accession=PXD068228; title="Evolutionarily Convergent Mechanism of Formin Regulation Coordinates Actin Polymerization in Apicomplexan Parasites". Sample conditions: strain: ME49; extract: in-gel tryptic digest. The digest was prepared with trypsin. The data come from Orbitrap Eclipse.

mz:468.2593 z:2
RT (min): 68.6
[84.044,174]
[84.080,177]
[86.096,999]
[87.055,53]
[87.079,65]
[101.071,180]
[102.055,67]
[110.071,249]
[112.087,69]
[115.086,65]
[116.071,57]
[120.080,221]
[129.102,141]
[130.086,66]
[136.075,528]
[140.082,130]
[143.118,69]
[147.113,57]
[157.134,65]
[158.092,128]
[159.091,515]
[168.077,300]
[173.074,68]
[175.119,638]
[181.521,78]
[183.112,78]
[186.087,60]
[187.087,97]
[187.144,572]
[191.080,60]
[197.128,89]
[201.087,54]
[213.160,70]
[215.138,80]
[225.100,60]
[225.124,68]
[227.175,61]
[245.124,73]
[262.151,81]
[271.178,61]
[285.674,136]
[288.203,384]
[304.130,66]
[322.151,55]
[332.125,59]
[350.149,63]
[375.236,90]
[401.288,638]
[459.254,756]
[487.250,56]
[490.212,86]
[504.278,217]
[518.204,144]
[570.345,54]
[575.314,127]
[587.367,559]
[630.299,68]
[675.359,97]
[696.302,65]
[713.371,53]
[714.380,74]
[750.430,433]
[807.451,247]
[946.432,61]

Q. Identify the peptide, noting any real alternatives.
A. QGYWLLR
Chance of being right: 99%

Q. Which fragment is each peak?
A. y1 = 175.119 | y2 = 288.203 | y3 = 401.288 | y4 = 587.367 | y5 = 750.430 | y6 = 807.451 | b2 = 186.087 | y2-NH3 = 271.178 | y4-NH3 = 570.345 | y4-NH3++ = 285.674 | b2-H2O = 168.077 | b3-NH3 = 332.125 | b4-NH3 = 518.204 | b5-H2O = 630.299 | a1 = 101.071 | a2 = 158.092 | prec-H2O++ = 459.254 | internal LL = 227.175 | internal YW = 350.149 | immonium Q-NH3 = 84.044 | immonium L/I = 86.096 | immonium R-NH3 = 112.087 | immonium Y = 136.075 | immonium W = 159.091
Looks chimeric with: KGWNLNLAEISR/3 at m/z 467.59, with y2 = 262.151 | y3 = 375.236 | y4 = 504.278 | y5 = 575.314 | b6 = 713.371